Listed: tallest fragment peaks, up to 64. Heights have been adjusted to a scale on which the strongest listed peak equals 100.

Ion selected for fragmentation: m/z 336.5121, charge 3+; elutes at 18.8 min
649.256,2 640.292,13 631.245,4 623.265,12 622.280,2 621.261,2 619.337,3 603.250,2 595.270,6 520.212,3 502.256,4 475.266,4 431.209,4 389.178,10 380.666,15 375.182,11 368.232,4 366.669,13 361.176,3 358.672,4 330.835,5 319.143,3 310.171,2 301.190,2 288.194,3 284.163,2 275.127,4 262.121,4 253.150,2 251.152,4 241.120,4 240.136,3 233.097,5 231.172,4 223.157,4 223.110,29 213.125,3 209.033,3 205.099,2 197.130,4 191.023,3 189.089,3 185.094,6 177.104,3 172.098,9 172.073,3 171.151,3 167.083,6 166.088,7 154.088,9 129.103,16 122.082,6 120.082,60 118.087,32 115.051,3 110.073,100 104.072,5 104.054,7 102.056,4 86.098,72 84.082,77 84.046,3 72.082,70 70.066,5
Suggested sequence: KEMGGHHIV (99%)
Monoisotopic mass: 1006.5018 Da | Neutral mass: 1006.514 Da
Fragment matches: 118.087 = y1; 231.172 = y2; 368.232 = y3; 253.150 = y4^2+; 619.337 = y6; 310.171 = y6^2+; 640.292 = b6; 431.209 = y8-H2O^2+; 240.136 = b2-H2O; 241.120 = b2-NH3; 622.280 = b6-H2O; 623.265 = b6-NH3; 380.666 = b7-NH3^2+; 330.835 = precursor-NH3^3+; 115.051 = int. GG; 223.157 = int. HI-CO; 251.152 = int. HI; 275.127 = int. HH; 389.178 = int. GGHH; 72.082 = V immonium; 84.046 = E-H2O immonium; 84.082 = K-NH3 immonium; 86.098 = L/I immonium; 102.056 = E immonium; 104.054 = M immonium; 110.073 = H immonium

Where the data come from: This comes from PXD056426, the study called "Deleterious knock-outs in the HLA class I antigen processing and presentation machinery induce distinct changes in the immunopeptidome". In terms of species, the sample is from Homo sapiens. The sample: strain: HAP1; material: cultured cells; extract: HLA class I immunopeptides (W6/32 immunoprecipitation). The analysis was done without digesting the sample with a protease. The instrument was Q Exactive HF, and the fragmentation method was HCD.